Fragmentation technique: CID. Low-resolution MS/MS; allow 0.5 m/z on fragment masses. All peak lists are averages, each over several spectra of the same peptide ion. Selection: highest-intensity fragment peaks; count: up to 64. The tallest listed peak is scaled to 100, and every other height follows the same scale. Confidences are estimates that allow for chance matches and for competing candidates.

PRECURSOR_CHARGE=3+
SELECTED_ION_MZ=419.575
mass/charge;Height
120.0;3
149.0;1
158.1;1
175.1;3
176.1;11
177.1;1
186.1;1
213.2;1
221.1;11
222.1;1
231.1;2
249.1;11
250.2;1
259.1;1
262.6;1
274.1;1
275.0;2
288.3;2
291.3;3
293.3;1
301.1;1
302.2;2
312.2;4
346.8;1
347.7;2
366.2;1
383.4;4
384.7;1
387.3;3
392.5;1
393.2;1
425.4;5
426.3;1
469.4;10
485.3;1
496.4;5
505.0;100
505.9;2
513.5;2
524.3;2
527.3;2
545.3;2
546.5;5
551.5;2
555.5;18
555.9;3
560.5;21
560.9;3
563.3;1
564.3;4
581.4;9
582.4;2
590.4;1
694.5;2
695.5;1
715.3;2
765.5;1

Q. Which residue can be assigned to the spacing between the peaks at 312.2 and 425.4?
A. The spacing of 113.2 matches leucine or isoleucine (L/I), whose residue mass is 113.1.

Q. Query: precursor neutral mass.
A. Using (m/z − 1.00728) × 3, the mass is 1255.703 Da.

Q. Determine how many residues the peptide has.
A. 12 residues long.

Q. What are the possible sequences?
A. FTATAALGVIHR [almost certain, 99%]

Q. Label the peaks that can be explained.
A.
y1	175.1
y2	312.2
y3	425.4
y4	524.3
y5	581.4
y5++	291.3
y6	694.5
y6++	347.7
y7++	383.4
y9++	469.4
y10++	505.0
y11++	555.5
b2	249.1
y5-NH3	564.3
b6-H2O	545.3
a2	221.1
y3 13C	426.3
y5 13C	582.4
y6 13C	695.5

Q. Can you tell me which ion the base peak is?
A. mz=505.0; ion=y10++; description=the last 10 residues (ATAALGVIHR), charge 2+

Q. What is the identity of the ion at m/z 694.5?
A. What appears at m/z 694.5 is y6, namely the last 6 residues (LGVIHR), charge 1+.

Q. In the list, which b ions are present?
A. b2.

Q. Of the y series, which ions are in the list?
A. y1, y2, y3, y4, y5, y6, y7, y9, y10 and y11.